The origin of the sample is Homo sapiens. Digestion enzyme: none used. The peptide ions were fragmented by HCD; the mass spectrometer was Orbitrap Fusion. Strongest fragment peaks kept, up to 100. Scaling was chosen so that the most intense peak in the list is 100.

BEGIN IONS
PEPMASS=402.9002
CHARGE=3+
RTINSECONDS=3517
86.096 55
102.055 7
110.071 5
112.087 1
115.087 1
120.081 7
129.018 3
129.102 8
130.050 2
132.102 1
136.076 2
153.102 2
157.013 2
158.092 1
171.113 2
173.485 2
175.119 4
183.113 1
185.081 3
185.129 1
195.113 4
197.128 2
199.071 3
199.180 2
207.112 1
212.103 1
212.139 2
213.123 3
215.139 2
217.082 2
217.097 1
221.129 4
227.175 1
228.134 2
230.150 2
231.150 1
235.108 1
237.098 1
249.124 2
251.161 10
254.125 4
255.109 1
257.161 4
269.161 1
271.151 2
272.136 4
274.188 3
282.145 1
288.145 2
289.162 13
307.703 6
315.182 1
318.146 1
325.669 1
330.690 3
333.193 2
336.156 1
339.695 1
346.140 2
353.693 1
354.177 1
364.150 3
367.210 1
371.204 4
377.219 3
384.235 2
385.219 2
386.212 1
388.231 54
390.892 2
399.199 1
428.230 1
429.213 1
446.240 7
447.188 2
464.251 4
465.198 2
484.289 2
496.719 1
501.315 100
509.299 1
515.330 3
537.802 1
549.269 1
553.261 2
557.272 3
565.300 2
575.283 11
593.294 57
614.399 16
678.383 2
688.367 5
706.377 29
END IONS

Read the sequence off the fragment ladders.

The precursor appears at m/z 402.9002 with charge 3+; its neutral mass is 1205.679 Da.

Take water plus a proton (19.018) as the start and read the y series from the C-terminus:
y2 274.188: +255.170 = a gap, perhaps R + V
y3 388.231: +114.043 = N
y4 501.315: +113.084 = L/I
y5 614.399: +113.084 = L/I
Final y -> MH+: 592.29 = a gap that this step does not resolve

Series: b; read from: N-terminus; start: a proton (1.007):
b2 230.150: +229.143 = a gap, perhaps K + T
b3 377.219: +147.069 = F
b4 464.251: +87.032 = S
b5 593.294: +129.043 = E
b6 706.377: +113.083 = L/I

That gives [229.143 Da]FSELLN[255.170 Da]; these steps do not settle the rest. Leu and Ile weigh the same, so both are written L.

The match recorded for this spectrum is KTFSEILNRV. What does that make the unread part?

- KT: calculated 229.143, observed 229.143
- RV: calculated 255.170, observed 255.170
Whole peptide: calculated 1205.677 Da, measured 1205.679.

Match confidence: 0.99
Peak assignments: y2 = 274.188; y3 = 388.231; y4 = 501.315; y4 2+ = 251.161; y5 = 614.399; y5 2+ = 307.703; b2 = 230.150; b3 = 377.219; b4 = 464.251; b5 = 593.294; b6 = 706.377; b6 2+ = 353.693; y2-NH3 = 257.161; y3-NH3 = 371.204; y4-NH3 = 484.289; b2-H2O = 212.139; b2-NH3 = 213.123; b4-H2O = 446.240; b5-H2O = 575.283; b5-H2O 2+ = 288.145; b6-H2O = 688.367; a5 = 565.300; a6 = 678.383; internal SE-H2O = 199.071; internal IL-CO = 199.180; internal FS-CO = 207.112; internal SE = 217.082; internal FS-H2O = 217.097; internal TF-CO = 221.129; internal IL = 227.175; internal LN = 228.134; internal FS = 235.108; internal TF = 249.124; internal NR = 271.151; internal TFS-H2O = 318.146; internal TFS = 336.156; internal FSE-H2O = 346.140; internal FSE = 364.150; internal LNR = 384.235; internal TFSE = 465.198; imm(L/I) = 86.096; imm(E) = 102.055; imm(R-NH3) = 112.087; imm(F) = 120.081